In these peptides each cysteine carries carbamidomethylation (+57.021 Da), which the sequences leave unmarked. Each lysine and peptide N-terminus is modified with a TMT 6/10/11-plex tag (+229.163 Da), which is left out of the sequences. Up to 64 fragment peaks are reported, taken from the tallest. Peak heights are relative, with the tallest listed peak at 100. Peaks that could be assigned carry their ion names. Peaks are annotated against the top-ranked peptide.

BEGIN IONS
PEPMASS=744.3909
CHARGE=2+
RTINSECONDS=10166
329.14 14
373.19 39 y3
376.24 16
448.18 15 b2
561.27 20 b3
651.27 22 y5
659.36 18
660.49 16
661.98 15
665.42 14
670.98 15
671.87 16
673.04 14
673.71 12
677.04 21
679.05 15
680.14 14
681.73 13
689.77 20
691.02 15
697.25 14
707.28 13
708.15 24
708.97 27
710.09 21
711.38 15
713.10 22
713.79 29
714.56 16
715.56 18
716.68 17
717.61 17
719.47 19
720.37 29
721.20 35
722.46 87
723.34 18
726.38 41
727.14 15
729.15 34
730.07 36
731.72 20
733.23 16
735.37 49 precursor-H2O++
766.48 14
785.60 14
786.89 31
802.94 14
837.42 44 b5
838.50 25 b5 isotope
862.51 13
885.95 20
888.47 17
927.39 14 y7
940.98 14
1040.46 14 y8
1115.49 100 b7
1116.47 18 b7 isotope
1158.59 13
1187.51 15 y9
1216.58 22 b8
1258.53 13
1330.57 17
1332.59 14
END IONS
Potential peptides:
1. AFLFEYDTPR - 99%
Mods: only the fixed ones | Elemental formula: C68[13C]4H103N14[15N]O19 | Error: +0.9 ppm | Bonds covered: 6 of 9 | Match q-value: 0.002 | Source protein: P2X purinoceptor (P2rx4, Q9Z257) | Residues: 10-19 | Taxon: Mus musculus | Precursor neutral mass: 1486.767 Da | Order not fixed by the main ion series: F4-E5, Y6-D7, P9-R10

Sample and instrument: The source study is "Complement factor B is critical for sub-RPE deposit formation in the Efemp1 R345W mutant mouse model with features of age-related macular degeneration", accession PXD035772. The sample is from Mus musculus. Digestion: trypsin. Fragment spectra were generated by CID and measured on Orbitrap Fusion Lumos. The fragment scans are low resolution (about ±0.5 m/z).